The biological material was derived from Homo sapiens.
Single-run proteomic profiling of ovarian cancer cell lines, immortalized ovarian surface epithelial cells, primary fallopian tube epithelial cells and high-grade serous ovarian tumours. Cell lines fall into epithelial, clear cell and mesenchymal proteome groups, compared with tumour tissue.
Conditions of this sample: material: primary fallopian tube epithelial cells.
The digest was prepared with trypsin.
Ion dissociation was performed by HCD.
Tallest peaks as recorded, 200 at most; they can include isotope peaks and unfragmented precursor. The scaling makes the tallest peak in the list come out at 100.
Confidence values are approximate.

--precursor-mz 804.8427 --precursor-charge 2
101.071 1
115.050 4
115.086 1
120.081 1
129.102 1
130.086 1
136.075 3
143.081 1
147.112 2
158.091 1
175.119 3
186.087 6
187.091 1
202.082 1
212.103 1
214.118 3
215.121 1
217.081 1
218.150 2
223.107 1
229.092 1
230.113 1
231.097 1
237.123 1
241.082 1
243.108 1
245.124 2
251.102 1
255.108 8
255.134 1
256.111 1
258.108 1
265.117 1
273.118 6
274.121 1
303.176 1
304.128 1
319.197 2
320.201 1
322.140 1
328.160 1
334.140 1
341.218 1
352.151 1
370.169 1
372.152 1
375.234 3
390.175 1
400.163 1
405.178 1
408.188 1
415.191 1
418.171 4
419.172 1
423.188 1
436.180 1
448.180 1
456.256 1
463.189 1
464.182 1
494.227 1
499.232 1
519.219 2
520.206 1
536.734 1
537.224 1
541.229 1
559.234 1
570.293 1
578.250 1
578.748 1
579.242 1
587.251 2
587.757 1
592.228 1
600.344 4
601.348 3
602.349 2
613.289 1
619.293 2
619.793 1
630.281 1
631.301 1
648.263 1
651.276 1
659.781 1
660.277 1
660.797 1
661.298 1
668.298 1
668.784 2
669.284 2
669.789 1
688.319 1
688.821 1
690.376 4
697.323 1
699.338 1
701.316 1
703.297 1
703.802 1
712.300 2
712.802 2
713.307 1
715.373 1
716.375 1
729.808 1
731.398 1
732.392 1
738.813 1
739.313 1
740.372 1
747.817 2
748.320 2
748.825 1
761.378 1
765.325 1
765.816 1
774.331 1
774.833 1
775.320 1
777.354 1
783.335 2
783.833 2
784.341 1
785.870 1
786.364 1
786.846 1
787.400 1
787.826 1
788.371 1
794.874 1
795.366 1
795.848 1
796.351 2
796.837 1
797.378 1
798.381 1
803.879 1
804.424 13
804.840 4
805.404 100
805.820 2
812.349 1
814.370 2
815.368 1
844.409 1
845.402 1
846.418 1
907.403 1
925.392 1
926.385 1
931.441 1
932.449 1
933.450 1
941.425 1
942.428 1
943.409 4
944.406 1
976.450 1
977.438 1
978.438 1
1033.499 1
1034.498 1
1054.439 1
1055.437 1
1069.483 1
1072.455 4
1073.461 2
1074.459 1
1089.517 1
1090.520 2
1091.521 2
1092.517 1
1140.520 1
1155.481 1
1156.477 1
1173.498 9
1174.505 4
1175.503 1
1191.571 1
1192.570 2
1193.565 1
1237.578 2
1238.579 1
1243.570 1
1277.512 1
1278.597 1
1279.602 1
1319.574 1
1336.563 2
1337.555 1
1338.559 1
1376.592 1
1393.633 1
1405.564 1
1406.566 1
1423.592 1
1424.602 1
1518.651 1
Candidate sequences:
* [Carbamyl]-AASYTEEDENHTAK | near certain, 99%
Modifications: carbamylation on the N-terminus
Theoretical neutral mass: 1607.6700 Da
Mass error: +0.6 ppm
Matched intensity: 38%
Backbone bonds with an ion: 13 of 13
Residues the ladder does not order: none
Fragment assignments: 115.050 [b1] | 129.102 [y1-H2O] | 130.086 [y1-NH3] | 136.075 [imm. Y] | 147.112 [y1] | 158.091 [a2] | 186.087 [b2] | 187.091 [b2 13C] | 218.150 [y2] | 223.107 [internal-SY-CO] | 231.097 [internal-TE] | 237.123 [internal-YT-CO] | 245.124 [a3] | 251.102 [internal-SY] | 255.108 [b3-H2O] | 256.111 [b3-H2O 13C] | 265.117 [internal-YT] | 273.118 [b3] | 274.121 [b3 13C] | 304.128 [internal-ASY-H2O] | 319.197 [y3] | 320.201 [y3 13C] | 322.140 [internal-ASY] | 334.140 [internal-SYT-H2O] | 352.151 [internal-SYT] | 408.188 [a4] | 418.171 [b4-H2O] | 419.172 [b4-H2O 13C] | 423.188 [internal-ASYT] | 436.180 [b4] | 456.256 [y4] | 519.219 [b5-H2O] | 536.734 [y9²⁺] | 537.224 [b5] | 570.293 [y5] | 578.250 [y10-H2O²⁺] | 578.748 [y10-H2O²⁺ 13C] | 587.251 [y10²⁺] | 587.757 [y10²⁺ 13C] | 648.263 [b6-H2O] | 659.781 [y11-H2O²⁺] | 660.277 [y11-H2O²⁺ 13C] | 668.784 [y11²⁺] | 669.284 [y11²⁺ 13C] | 669.789 [y11²⁺ 13C2] | 699.338 [y6] | 703.297 [y12-H2O²⁺] | 703.802 [y12-H2O²⁺ 13C] | 712.300 [y12²⁺] | 712.802 [y12²⁺ 13C] | 713.307 [y12²⁺ 13C2] | 738.813 [y13-H2O²⁺] | 739.313 [y13-H2O²⁺ 13C] | 747.817 [y13²⁺] | 748.320 [y13²⁺ 13C] | 748.825 [y13²⁺ 13C2] | 796.351 [y7-H2O] | 804.840 [p²⁺] | 814.370 [y7] | 815.368 [y7 13C] | 925.392 [y8-H2O] | 943.409 [y8] | 944.406 [y8 13C] | 1054.439 [y9-H2O] | 1055.437 [y9-H2O 13C] | 1072.455 [y9] | 1073.461 [y9 13C] | 1074.459 [y9 13C2] | 1155.481 [y10-H2O] | 1156.477 [y10-H2O 13C] | 1173.498 [y10] | 1174.505 [y10 13C] | 1175.503 [y10 13C2] | 1336.563 [y11] | 1337.555 [y11 13C] | 1338.559 [y11 13C2] | 1406.566 [y12-NH3] | 1423.592 [y12] | 1424.602 [y12 13C]